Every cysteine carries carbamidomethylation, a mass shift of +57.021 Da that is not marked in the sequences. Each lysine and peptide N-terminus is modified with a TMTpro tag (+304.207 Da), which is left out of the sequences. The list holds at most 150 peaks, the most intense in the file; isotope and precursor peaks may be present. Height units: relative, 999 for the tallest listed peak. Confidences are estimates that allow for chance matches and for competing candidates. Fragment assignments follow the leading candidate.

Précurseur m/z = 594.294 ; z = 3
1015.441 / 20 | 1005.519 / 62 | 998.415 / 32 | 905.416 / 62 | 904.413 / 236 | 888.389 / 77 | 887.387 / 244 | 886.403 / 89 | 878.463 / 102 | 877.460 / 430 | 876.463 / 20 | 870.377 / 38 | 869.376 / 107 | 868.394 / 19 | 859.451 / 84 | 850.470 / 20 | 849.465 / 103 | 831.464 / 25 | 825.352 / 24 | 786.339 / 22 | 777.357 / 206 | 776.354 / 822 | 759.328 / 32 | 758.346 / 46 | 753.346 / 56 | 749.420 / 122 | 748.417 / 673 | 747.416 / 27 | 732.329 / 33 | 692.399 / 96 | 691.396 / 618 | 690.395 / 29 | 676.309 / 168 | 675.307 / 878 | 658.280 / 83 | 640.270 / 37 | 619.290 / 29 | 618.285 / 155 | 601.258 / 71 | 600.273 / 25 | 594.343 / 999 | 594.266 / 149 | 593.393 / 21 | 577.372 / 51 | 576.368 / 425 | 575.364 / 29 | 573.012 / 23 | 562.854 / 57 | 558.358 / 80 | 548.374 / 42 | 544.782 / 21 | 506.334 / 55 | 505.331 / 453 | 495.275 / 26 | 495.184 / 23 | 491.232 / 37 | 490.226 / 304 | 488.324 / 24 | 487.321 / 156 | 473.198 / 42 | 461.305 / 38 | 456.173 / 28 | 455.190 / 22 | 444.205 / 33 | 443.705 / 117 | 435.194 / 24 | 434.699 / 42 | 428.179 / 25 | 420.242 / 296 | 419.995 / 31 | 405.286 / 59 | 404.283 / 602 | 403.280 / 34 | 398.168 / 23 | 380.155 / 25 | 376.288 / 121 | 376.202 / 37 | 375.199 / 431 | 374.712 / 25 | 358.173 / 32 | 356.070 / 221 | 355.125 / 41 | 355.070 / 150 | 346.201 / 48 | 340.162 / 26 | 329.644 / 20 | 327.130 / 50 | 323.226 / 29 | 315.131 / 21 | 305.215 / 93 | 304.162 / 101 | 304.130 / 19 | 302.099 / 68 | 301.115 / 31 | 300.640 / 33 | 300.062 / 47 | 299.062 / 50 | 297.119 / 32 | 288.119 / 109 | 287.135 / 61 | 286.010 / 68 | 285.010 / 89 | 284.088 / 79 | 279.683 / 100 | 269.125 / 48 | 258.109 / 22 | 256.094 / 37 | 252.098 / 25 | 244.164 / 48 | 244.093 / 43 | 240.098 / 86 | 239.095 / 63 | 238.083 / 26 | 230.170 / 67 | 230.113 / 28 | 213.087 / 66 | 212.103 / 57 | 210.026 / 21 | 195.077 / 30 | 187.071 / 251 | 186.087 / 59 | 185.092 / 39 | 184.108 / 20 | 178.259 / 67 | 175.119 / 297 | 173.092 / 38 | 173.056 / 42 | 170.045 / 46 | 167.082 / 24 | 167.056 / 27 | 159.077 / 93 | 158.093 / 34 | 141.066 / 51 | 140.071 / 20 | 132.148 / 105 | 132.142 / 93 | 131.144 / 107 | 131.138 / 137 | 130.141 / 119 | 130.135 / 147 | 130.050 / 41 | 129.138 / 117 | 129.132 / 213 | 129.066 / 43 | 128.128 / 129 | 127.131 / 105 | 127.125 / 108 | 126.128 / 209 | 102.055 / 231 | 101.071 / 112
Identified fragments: y6 at 675.307, y7 at 776.354, b5 at 748.417, b4 at 691.396, b1 at 404.283, b2 at 505.331, y3 at 375.199, b6 at 877.460, b3 at 576.368, y4 at 490.226, y1 at 175.119, int. AD at 187.071, y8-NH3 at 887.387, y8 at 904.413, imm E at 102.055, reporter at 129.132, reporter at 126.128, y7 M+1 at 777.357, y6 M+1 at 676.309, b2-H2O at 487.321, y5 at 618.285, reporter at 130.135, reporter at 131.138, reporter at 128.128, b5 M+1 at 749.420, a1 at 376.288, reporter at 130.141, reporter at 129.138, y8-H2O(2+) at 443.705, imm Q at 101.071, int. TAD at 288.119, reporter at 127.125, reporter at 131.144, reporter at 127.131, reporter at 132.148, a6 at 849.465, b6 M+1 at 878.463, y2 at 304.162, b4 M+1 at 692.399, cleaved tag at 305.215, reporter at 132.142, int. TG at 159.077, y8-H2O at 886.403, int. EQ-H2O at 240.098, b6-H2O at 859.451, y6-NH3 at 658.280, b3-H2O at 558.358, int. DGE-H2O at 284.088, y8-NH3 M+1 at 888.389, y5-NH3 at 601.258, int. DGE at 302.099, b7 at 1005.519, y8 M+1 at 905.416, y2-NH3 at 287.135, int. GQ at 186.087, b1 M+1 at 405.286, int. QT-H2O at 212.103, b2 M+1 at 506.334, int. TG-H2O at 141.066, b3 M+1 at 577.372, y7-H2O at 758.346, int. QD at 244.093, y4-NH3 at 473.198, a3 at 548.374, int. DG at 173.056, int. TA at 173.092, y4 M+1 at 491.232, y3 M+1 at 376.202, y1-NH3 at 158.093, y5-H2O(2+) at 300.640, y8-H2O(2+) M+1 at 444.205, y7-NH3 at 759.328, int. GEQ-H2O at 297.119, y3-NH3 at 358.173, int. GQD at 301.115, y5 M+1 at 619.290, int. QT at 230.113, y5-H2O at 600.273, b2-H2O M+1 at 488.324, int. EQ at 258.109, int. GEQ at 315.131, a6 M+1 at 850.470, y9-H2O at 1015.441, y6-NH3(2+) at 329.644
Top candidate: VTADGEQTGQDAER (almost certain, 99%)
Formula: C65[13C]7H118N20[15N]2O30; Calculated monoisotopic mass: 1779.8560 Da; Intensity explained: 75%; Bonds covered: 13 of 13; Protein match: Laminin subunit alpha-2 (Lama2, Q60675); Location: 1653-1666; Organism: Mus musculus

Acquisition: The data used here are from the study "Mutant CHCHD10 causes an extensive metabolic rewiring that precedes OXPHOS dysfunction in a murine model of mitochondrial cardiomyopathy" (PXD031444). The biological source of the sample is Mus musculus. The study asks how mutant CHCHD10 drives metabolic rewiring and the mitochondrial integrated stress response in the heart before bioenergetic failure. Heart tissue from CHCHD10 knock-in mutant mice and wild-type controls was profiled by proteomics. Sample details: material: heart. Proteins were cut into peptides with trypsin. Acquisition: HCD on Orbitrap Fusion Lumos.